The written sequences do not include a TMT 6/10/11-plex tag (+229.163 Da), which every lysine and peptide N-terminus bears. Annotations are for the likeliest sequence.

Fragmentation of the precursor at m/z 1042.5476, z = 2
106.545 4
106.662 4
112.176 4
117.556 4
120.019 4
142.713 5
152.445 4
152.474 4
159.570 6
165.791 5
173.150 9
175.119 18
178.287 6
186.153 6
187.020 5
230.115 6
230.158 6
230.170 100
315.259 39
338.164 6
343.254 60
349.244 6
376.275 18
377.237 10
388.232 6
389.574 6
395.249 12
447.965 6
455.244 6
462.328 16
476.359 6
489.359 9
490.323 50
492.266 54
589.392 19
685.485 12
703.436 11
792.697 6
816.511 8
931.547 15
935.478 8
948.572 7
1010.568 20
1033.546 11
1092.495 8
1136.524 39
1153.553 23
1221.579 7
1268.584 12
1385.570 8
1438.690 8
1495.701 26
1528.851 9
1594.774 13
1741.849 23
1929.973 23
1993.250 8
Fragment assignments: 175.119 [y1]; 935.478 [y8]; 1153.553 [y9]; 1268.584 [y10]; 1438.690 [y12]; 1495.701 [y13]; 1594.774 [y14]; 1741.849 [y15]; 343.254 [b1]; 490.323 [b2]; 589.392 [b3]; 703.436 [b5]; 816.511 [b6]; 931.547 [b7]; 1136.524 [y9-NH3]; 315.259 [a1]; 462.328 [a2]; 1033.546 [precursor-H2O++]; 230.115 [int. TQ]; 230.170 [whole tag]
Matches: {"LFVGGLDW[+31.9898]STTQETLR": "high, 90%"}
Molecular formula: C90[13C]4H147N22[15N]O30
Taxon: Canis lupus
Residues the ladder does not order: S9-L15

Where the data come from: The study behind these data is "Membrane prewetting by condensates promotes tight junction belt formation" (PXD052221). Origin (species): Canis lupus familiaris. Recorded for this sample: strain: MDCK-II. The peptides come from proteins digested with trypsin. Data acquired on Orbitrap Fusion Lumos.